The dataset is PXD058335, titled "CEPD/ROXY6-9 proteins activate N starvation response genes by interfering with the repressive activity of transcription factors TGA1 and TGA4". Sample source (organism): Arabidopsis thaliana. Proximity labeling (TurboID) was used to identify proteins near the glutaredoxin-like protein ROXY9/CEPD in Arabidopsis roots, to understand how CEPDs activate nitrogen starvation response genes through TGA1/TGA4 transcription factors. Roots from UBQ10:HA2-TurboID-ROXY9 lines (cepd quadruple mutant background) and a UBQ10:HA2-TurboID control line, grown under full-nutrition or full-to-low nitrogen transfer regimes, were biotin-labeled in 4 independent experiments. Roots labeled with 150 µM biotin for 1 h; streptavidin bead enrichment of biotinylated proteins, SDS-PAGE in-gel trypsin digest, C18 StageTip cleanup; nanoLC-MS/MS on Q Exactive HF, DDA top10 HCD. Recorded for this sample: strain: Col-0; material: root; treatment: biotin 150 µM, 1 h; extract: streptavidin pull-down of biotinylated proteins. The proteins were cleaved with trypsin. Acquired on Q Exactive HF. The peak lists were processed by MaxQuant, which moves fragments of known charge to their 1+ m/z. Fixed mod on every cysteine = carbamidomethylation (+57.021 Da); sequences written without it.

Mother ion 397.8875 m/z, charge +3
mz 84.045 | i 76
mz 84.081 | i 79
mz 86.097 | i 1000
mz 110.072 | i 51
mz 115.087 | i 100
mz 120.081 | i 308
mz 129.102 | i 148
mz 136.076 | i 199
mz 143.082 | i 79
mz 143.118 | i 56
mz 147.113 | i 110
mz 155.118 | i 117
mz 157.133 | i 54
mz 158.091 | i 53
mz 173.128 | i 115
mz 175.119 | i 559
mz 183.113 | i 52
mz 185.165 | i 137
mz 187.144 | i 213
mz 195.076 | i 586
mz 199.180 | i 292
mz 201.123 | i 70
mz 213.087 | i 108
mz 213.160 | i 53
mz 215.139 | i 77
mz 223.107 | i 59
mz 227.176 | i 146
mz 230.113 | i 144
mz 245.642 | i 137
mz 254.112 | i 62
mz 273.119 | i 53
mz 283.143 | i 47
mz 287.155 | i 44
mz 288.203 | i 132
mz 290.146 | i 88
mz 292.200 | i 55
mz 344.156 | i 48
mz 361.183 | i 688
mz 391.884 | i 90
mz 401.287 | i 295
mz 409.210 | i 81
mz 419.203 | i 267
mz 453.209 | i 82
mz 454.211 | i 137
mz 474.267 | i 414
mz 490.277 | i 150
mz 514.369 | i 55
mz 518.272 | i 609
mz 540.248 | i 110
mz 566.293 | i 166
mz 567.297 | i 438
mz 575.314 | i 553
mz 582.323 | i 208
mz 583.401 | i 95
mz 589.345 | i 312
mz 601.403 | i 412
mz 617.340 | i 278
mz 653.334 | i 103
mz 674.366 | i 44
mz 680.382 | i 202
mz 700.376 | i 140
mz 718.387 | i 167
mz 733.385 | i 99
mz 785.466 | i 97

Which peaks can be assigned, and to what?
175.119 [y1] | 290.146 [y2] | 361.183 [y3] | 474.267 [y4] | 575.314 [y5] | 419.203 [b3] | 518.272 [b4] | 617.340 [b5] | 718.387 [b6] | 158.091 [y1-NH3] | 273.119 [y2-NH3] | 344.156 [y3-NH3] | 700.376 [b6-H2O] | 490.277 [a4] | 589.345 [a5] | 391.884 [p-H2O 3+] | 173.128 [VT-CO internal] | 183.113 [VT-H2O internal] | 187.144 [TL-CO internal] | 201.123 [VT internal] | 215.139 [TL internal] | 86.097 [immonium L/I] | 120.081 [immonium F]

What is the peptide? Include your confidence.
FRDVVTLADR (firm, 99%)

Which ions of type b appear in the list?
b3, b4, b5 and b6.

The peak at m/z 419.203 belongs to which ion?
m/z 419.203 is labelled b3, which refers to the first 3 residues (FRD), charge 1+.